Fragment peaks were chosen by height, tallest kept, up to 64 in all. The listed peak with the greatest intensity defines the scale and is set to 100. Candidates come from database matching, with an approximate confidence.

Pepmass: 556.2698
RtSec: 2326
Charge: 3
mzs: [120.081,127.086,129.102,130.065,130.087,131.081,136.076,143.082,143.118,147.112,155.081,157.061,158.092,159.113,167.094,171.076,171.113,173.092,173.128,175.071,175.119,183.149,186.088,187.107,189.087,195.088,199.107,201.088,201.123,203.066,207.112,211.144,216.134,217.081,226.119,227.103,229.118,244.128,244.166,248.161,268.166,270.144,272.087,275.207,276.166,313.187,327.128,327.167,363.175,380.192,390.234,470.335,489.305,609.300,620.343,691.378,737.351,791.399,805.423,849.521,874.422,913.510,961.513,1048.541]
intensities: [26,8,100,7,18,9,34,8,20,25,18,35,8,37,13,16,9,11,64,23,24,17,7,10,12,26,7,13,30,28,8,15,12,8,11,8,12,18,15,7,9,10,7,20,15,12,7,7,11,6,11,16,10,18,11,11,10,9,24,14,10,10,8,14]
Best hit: SDSTVESGVNAMVDKK (99%)
Molecular formula: C67H115N19O28S
Monoisotopic mass: 1665.7880 Da
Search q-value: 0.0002
Neutral mass: 1665.788 Da
Ion assignments: [(129.102, "y1-18"), (130.087, "y1-17"), (147.112, "y1"), (175.071, "a2"), (187.107, "y3-17^2"), (203.066, "b2"), (226.119, "internal-SGV-18"), (244.128, "internal-SGV"), (272.087, "b3-18"), (275.207, "y2"), (390.234, "y3"), (489.305, "y4"), (620.343, "y5"), (691.378, "y6"), (805.423, "y7"), (961.513, "y9"), (1048.541, "y10")]

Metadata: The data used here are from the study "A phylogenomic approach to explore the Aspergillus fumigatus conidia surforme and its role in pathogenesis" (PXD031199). Recorded for this sample: material: conidial surface peptides (trypsin shaving); medium: potato dextrose agar. The peptides come from proteins digested with trypsin. These spectra were measured on Q Exactive HF.